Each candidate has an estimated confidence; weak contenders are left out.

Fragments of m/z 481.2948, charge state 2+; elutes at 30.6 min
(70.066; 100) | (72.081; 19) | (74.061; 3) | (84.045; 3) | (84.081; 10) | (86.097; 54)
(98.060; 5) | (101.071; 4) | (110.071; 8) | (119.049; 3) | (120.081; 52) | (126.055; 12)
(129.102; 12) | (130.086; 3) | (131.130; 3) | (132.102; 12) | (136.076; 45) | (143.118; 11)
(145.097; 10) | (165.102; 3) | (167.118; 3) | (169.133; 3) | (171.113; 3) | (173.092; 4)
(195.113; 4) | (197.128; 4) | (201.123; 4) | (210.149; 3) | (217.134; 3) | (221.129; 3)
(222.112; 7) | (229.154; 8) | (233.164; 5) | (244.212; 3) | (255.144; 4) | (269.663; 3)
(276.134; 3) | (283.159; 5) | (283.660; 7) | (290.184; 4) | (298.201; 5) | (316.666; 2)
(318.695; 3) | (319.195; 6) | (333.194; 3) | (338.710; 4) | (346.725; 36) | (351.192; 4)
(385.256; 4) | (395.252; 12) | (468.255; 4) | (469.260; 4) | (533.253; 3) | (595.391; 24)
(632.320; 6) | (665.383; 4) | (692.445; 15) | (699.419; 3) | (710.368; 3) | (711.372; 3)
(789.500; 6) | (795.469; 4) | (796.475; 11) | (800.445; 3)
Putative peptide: TAPPPLPRI (highly likely, 95%)
Mods: none; Calculated monoisotopic mass: 960.5757 Da; Error: -0.6 ppm; Explained intensity: 47%; Cleavages seen: 5 of 8; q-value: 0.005
Peak assignments: 70.066 imm. P; 74.061 a1; 86.097 imm. L/I; 132.102 y1; 145.097 a2; 167.118 int PP-CO; 173.092 b2; 195.113 int PP; 298.201 y5++; 346.725 y6++; 385.256 y3; 395.252 y7++; 595.391 y5; 692.445 y6; 789.500 y7

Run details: Sample origin: Homo sapiens. Experimental condition: material: kidney tumour tissue; clinical group: renal cell carcinoma; extract: HLA class I immunopeptides (W6/32 immunoprecipitation); fraction: 4. Was there a digestion step? No, the peptides were measured without protease treatment. Instrument = Q Exactive HF.